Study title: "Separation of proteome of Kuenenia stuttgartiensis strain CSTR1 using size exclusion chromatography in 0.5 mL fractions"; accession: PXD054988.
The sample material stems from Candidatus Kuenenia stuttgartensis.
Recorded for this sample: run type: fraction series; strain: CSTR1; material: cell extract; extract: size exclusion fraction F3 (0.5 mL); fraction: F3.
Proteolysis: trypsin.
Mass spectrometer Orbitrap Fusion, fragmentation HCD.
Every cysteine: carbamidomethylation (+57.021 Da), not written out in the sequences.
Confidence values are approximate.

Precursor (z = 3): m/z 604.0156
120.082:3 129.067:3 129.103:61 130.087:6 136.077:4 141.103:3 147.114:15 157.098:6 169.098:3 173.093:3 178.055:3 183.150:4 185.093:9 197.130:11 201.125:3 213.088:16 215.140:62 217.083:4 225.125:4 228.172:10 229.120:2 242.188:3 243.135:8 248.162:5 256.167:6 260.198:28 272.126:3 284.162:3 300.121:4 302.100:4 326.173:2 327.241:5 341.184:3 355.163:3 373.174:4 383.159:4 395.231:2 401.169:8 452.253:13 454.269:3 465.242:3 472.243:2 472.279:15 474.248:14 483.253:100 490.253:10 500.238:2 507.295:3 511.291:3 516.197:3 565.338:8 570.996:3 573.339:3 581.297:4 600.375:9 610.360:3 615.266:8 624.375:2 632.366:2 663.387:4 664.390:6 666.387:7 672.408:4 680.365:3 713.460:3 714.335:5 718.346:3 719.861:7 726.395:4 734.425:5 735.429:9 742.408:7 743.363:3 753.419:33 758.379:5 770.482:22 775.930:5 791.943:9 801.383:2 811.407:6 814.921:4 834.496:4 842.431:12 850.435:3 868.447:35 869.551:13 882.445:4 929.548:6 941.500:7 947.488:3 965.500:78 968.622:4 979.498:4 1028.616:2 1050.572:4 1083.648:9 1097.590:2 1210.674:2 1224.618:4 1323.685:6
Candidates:
  VKVGDEVDVVGIKPDIK | very high, 99%
Modifications: none | Explained intensity: 31% | Cleavages seen: 12 of 16 | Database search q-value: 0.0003 | Residues whose order the peaks leave open: G4-V7, P14-D15
Assigned peaks: 147.114 (y1+), 260.198 (y2+), 472.279 (y4+), 600.375 (y5+), 713.460 (y6+), 770.482 (y7+), 869.551 (y8+), 968.622 (y9+), 1083.648 (y10+), 742.408 (y14++), 791.943 (y15++), 570.996 (y16+++), 228.172 (b2+), 327.241 (b3+), 842.431 (b8+), 941.500 (b9+), 1097.590 (b11+), 1210.674 (b12+), 775.930 (b15++), 129.103 (y1-H2O+), 130.087 (y1-NH3+), 242.188 (y2-H2O+), 454.269 (y4-H2O+), 256.167 (int(VVG)), 272.126 (int(VGD)), 302.100 (int(GDE)), 326.173 (int(PDI)), 341.184 (int(KPD)), 401.169 (int(VGDE))
Further peaks fit a co-eluting peptide: EIPDSTLGFTK (2+, m/z 604.31): 243.135 (b2+), 248.162 (y2+), 395.231 (y3+), 452.253 (y4+), 565.338 (y5+), 666.387 (y6+), 753.419 (y7+), 868.447 (y8+), 965.500 (y9+)